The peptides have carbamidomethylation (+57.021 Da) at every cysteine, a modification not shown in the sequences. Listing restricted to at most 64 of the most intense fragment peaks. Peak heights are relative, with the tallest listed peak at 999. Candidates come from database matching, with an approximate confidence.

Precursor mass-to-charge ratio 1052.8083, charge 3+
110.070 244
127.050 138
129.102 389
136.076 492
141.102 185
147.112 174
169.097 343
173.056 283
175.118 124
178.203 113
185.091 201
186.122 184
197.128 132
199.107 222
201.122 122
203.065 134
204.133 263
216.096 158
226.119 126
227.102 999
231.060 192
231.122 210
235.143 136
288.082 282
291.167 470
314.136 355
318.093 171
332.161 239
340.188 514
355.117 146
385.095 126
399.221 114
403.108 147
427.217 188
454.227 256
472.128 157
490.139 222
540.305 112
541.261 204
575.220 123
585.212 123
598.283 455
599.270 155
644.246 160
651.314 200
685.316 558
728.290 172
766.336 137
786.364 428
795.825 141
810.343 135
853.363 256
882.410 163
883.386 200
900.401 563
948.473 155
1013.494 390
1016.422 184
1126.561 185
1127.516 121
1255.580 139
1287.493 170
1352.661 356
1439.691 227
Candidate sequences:
1) GDDDSLSDKHGCPAYVSPEILNTSGSYSGK (confident, 99%)
Mods: only the fixed ones
Chemical formula: C132H202N36O52S
Mass error: +1.3 ppm
Matched intensity: 76%
Cleavages seen: 19 of 29
Fragment ions: 110.070 -> imm(H), 129.102 -> y1-18, 136.076 -> imm(Y), 141.102 -> PA-28 internal, 147.112 -> y1, 169.097 -> PA internal, 173.056 -> b2, 185.091 -> SP internal, 186.122 -> y2-18, 199.107 -> PE-28 internal, 201.122 -> SL internal, 203.065 -> DS internal, 204.133 -> y2, 216.096 -> NT internal, 227.102 -> PE internal, 231.060 -> DD internal, 288.082 -> b3, 291.167 -> y3, 314.136 -> SPE internal, 318.093 -> DDS internal, 332.161 -> PAY internal, 355.117 -> HGC internal, 385.095 -> b4-18, 403.108 -> b4, 427.217 -> SPEI internal, 454.227 -> y4, 472.128 -> b5-18, 490.139 -> b5, 541.261 -> y5, 585.212 -> b6-18, 598.283 -> y6, 644.246 -> b12^2, 685.316 -> y7, 728.290 -> b14^2, 786.364 -> y8, 883.386 -> y9-17, 900.401 -> y9, 1013.494 -> y10, 1126.561 -> y11, 1287.493 -> b12, 1352.661 -> y13, 1439.691 -> y14

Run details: Sample details: run type: standard. Tandem mass spectra were obtained by HCD. No biological sample was used; the peptides were synthesised.